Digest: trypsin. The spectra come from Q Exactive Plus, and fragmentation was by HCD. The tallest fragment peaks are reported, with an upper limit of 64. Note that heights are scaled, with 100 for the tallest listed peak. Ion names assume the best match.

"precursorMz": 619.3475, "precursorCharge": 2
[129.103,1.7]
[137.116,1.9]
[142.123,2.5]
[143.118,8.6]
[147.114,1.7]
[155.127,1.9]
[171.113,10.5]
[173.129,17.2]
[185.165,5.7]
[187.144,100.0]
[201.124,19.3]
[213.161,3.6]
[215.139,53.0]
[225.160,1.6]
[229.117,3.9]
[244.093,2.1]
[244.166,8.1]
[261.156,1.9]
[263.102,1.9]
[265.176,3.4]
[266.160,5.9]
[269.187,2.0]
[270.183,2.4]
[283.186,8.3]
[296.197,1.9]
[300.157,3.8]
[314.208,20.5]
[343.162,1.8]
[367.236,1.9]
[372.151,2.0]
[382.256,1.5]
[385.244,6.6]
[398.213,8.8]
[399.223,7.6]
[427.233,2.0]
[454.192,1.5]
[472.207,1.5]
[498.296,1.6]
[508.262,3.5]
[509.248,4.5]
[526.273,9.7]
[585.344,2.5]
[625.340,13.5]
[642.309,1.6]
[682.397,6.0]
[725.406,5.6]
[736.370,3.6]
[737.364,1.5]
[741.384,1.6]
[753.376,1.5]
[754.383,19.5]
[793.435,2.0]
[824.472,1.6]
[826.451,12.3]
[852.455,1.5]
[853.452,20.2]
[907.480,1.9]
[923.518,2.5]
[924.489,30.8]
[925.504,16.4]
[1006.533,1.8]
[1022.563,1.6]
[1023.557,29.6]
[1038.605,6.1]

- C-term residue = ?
  K, that is, lysine.

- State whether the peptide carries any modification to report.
  Yes, it carries a heavy SILAC label on K11.

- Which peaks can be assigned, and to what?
  155.127 y1 +K(+8.01)
283.186 y2 +Q
398.213 y3 +D
526.273 y4 +Q
625.340 y5 +V
754.383 y6 +E
853.452 y7 +V
427.233 y7++
924.489 y8 +A
1023.557 y9 +V
215.139 b2 +TI
314.208 b3 +V
385.244 b4 +A
137.116 y1-H2O
265.176 y2-H2O
266.160 y2-NH3
508.262 y4-H2O
509.248 y4-NH3
736.370 y6-H2O
1006.533 y9-NH3
296.197 b3-H2O
367.236 b4-H2O
187.144 a2
143.118 internal-VA-CO
171.113 internal-VA
185.165 internal-IV-CO
201.124 internal-VE-CO
213.161 internal-IV
229.117 internal-VE
244.093 internal-QD
270.183 internal-VAV
300.157 internal-AVE
343.162 internal-VQD
372.151 internal-QDQ
399.223 internal-VAVE
472.207 internal-EVQD

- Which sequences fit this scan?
  1) TIVAVEVQDQK(+8.01), 99%

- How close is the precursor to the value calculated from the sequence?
  Referenced to the computed m/z of 619.3475, the error is -0.1 ppm.

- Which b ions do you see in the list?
  b2, b3 and b4.